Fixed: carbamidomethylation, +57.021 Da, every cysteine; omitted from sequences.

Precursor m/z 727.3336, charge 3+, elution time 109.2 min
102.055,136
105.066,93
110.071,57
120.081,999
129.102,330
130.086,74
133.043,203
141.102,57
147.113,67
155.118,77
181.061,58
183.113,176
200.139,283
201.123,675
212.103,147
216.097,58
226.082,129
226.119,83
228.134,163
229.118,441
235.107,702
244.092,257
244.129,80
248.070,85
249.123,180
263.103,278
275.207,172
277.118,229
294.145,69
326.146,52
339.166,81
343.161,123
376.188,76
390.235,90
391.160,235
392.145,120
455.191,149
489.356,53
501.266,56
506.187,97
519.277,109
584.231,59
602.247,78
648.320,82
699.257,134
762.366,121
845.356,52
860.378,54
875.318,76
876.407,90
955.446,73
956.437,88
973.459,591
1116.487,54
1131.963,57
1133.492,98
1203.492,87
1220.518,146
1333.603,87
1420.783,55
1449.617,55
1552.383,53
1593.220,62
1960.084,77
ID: IDFENIDISCPNNEEDKK
Assignment confidence: very high
Alternative assignments: n/a
Modified residues: only the fixed ones; Theoretical neutral mass: 2178.9739 Da; Error: +2.3 ppm; Backbone bonds with an ion: 13 of 17; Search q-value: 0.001; Source protein: SH3 domain-binding glutamic acid-rich protein (MGAL_10B067948, A0A8B6E8T3)
Fragment assignments:
- y1, 147.113
- y2, 275.207
- y3, 390.235
- y4, 519.277
- y5, 648.320
- y6, 762.366
- y7, 876.407
- y8, 973.459
- y9, 1133.492
- y10, 1220.518
- y11, 1333.603
- b2, 229.118
- b3, 376.188
- y1-H2O, 129.102
- y1-NH3, 130.086
- y4-H2O, 501.266
- y8-H2O, 955.446
- y8-NH3, 956.437
- y10-NH3, 1203.492
- b5-NH3, 602.247
- a2, 201.123
- int NI-CO, 200.139
- int PN, 212.103
- int EN-CO, 216.097
- int EN-H2O, 226.082
- int NI, 228.134
- int DF-CO, 235.107
- int EN, 244.092
- int DK, 244.129
- int SC, 248.070
- int FE-CO, 249.123
- int DF, 263.103
- int FE, 277.118
- int PNN, 326.146
- int NID, 343.161
- int FEN, 391.160
- int DFE, 392.145
- int PNNE, 455.191
- int DFEN, 506.187
- int PNNEE, 584.231
- int PNNEED, 699.257
- E immonium, 102.055
- F immonium, 120.081
- C(cam) immonium, 133.043

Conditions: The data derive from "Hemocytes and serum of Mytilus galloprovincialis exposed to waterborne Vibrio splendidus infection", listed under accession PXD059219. The origin of the sample is Mytilus galloprovincialis. Experimental condition: run type: fraction series; material: hemocytes; tmt mix: 5 control and 5 Vibrio splendidus infected pools; fraction: high pH fraction 1. The digest was prepared with trypsin. Acquisition was done on LTQ Orbitrap Elite.